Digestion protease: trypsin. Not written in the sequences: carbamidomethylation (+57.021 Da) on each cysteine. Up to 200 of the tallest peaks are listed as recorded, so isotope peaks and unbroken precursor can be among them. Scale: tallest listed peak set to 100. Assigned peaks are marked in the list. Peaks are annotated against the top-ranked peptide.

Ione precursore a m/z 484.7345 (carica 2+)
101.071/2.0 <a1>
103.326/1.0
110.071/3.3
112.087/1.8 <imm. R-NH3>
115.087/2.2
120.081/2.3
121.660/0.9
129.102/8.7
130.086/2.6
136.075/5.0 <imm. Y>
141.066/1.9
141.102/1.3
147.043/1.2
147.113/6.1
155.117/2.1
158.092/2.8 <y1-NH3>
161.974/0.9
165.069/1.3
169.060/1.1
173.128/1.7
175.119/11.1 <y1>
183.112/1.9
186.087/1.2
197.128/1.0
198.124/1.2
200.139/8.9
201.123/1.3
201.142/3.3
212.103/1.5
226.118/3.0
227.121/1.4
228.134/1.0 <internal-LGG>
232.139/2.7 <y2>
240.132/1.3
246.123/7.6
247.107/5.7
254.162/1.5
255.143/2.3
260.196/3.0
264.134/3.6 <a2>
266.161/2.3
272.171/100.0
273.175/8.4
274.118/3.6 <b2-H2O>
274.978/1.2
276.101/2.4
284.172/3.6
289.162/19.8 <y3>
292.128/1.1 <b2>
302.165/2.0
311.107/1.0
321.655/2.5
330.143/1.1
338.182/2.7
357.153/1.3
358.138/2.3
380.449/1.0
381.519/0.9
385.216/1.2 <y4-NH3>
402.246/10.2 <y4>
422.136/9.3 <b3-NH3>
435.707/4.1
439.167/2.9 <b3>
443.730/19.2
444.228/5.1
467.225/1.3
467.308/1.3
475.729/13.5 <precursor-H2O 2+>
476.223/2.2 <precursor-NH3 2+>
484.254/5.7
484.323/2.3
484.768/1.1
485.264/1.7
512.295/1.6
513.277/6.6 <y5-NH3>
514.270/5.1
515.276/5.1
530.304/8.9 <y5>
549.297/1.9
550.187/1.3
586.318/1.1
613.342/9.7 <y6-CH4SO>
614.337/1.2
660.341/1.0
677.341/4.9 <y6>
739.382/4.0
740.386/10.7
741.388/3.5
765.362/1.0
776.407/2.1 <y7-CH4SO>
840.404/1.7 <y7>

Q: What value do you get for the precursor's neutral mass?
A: The neutral mass is 967.454 Da, from (m/z − 1.00728) × 2.

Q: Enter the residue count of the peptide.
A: It has 8 residues.

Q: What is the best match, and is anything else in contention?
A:
#1 QYM[Oxidation]QLGGR	high

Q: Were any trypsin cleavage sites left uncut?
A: Missed cleavages: none.

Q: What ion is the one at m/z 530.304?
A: The m/z 530.304 peak is y5, meaning the last 5 residues (QLGGR), charge 1+.